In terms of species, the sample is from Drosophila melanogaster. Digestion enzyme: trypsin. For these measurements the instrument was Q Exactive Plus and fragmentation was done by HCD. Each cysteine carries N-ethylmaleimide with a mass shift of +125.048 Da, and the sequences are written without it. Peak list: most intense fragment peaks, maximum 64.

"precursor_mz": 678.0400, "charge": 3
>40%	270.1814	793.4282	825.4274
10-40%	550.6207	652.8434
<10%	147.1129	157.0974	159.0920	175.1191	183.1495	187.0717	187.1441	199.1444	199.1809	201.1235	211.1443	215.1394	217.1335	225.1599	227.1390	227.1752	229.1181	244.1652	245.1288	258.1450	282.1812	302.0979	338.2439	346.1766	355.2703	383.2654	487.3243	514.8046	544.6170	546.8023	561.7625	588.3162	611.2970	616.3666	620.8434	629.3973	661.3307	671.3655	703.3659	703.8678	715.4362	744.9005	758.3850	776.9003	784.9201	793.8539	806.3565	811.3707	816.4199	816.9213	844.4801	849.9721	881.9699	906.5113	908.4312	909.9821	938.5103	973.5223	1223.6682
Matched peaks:
y1 +R	175.1191
y8++	546.8023
y10++ +PD	652.8434
y11++ +T	703.3659
y12++ +F	776.9003
y13++ +P	825.4274
y14++ +L	881.9699
y14+++	588.3162
y15++ +L	938.5103
b2 +GV	157.0974
b3 +L	270.1814
b4 +L	383.2654
y8-CH4SO++	514.8046
y10-CH4SO++	620.8434
y11-CH4SO++	671.3655
y12-CH4SO++	744.9005
y13-CH4SO++	793.4282
y13-H2O++	816.4199
y13-NH3++	816.9213
y14-CH4SO++	849.9721
y15-CH4SO++	906.5113
a4	355.2703
internal LP-CO	183.1495
internal LL-CO	199.1809
internal DI-CO	201.1235
internal LP	211.1443
internal PF-CO	217.1335
internal LL	227.1752
internal DI	229.1181
internal PF	245.1288
internal PFT	346.1766
y11++ M+1	703.8678
Best match: GVLLPFTPDIYRPM[Oxidation]LQR (confidence 0.99)
PTMs: oxidation on M14; Chemical formula: C94H150N24O24S; Precursor error: +0.3 ppm; Bonds covered: 8 of 16; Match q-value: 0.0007; Observed mass: 2031.098 Da; Residues the ladder does not order: G1-V2, P8-D9, I10-Q16